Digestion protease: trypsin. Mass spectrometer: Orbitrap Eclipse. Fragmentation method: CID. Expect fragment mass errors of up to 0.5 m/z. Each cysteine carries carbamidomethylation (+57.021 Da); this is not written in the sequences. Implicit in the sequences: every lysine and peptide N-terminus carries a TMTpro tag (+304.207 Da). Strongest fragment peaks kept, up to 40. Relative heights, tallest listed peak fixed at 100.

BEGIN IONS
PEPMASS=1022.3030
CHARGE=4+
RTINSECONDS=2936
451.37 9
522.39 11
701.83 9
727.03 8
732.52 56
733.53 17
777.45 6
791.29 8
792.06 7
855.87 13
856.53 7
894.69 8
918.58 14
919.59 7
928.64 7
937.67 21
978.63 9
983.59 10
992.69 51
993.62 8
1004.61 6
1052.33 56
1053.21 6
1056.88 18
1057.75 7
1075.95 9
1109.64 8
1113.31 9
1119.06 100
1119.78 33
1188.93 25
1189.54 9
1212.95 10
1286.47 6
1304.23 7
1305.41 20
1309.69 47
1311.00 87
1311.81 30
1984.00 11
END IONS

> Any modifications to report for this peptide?
Negative.

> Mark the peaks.
451.37 -> y1, 522.39 -> y2, 732.52 -> y4, 918.58 -> y6, 1052.33 -> y14^2, 701.83 -> y14^3, 777.45 -> b4, 727.03 -> b7^2, 791.29 -> b8^2, 855.87 -> b9^2, 1984.00 -> b12, 992.69 -> b12^2, 894.69 -> b16^3, 937.67 -> b17^3, 1056.88 -> b20^3, 1075.95 -> b21^3, 1119.06 -> b22^3, 1212.95 -> b25^3, 983.59 -> b12-H2O^2, 1113.31 -> b22-H2O^3 or b22-NH3^3, 1188.93 -> y17^2 or b24^3, 733.53 -> y4 M+1, 919.59 -> y6 M+1

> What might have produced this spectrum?
  TLEENKEEEGSEPPKAETQEGEPIAK - 0.99

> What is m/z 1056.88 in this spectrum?
m/z 1056.88, ion b20^3, the first 20 residues (TLEENKEEEGSEPPKAETQE), charge 3+.

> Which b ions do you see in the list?
b4, b7, b8, b9, b12, b16, b17, b20, b21, b22 and b25.

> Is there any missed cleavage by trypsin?
2 left uncut: after K6 and K15.

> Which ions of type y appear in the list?
y1, y2, y4, y6 and y14.